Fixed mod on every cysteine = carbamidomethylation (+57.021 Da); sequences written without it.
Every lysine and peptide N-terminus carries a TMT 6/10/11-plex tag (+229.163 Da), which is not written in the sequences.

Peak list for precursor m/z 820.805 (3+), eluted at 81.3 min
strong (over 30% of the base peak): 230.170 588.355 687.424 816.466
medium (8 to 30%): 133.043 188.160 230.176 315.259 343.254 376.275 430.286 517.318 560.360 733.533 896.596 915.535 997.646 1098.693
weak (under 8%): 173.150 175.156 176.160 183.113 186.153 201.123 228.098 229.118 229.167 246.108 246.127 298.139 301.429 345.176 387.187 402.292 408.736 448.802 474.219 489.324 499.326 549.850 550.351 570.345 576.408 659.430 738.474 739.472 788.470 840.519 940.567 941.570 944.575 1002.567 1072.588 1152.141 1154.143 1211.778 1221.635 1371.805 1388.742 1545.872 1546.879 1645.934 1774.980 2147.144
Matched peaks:
376.28 y1
733.53 y2
896.60 y3
448.80 y3^2+
997.65 y4
499.33 y4^2+
1098.69 y5
549.85 y5^2+
1211.78 y6
1371.81 y7
1545.87 y9
343.25 b1
430.29 b2
517.32 b3
588.36 b4
687.42 b5
816.47 b6
915.54 b7
1002.57 b8
570.35 b4-H2O
315.26 a1
402.29 a2
489.32 a3
560.36 a4
659.43 a5
788.47 a6
201.12 VE-CO internal
228.10 SSA-H2O internal
229.12 VE internal
246.11 SSA internal
345.18 SSAV internal
387.19 SAVE internal
133.04 Imm-C(cam)
230.17 intact tag
550.35 y5^2+ isotope
1546.88 y9 isotope
Best candidate: LSSAVEVSSCITTYKK (99%)
Modifications: only the fixed ones
Molecular formula: C100[13C]12H189N22[15N]3O33S
Share of listed intensity explained: 81%
Protein match: Disks large-associated protein 1 (Dlgap1, Q9D415)
Location: 541-556
Measured neutral mass: 2459.393 Da
Residues the ladder does not order: none

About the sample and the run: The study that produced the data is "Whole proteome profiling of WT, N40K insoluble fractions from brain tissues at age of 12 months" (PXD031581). Source species: Mus musculus. Sample conditions: run type: fraction series; material: hippocampus; time: 12 months of age; extract: RIPA-insoluble fraction (8 M urea, 2% SDS); tmt mix: wild type and N40K transgenic; fraction: 29. The protease here was trypsin. Peptides were fragmented with HCD and the spectra were recorded on Q Exactive HF.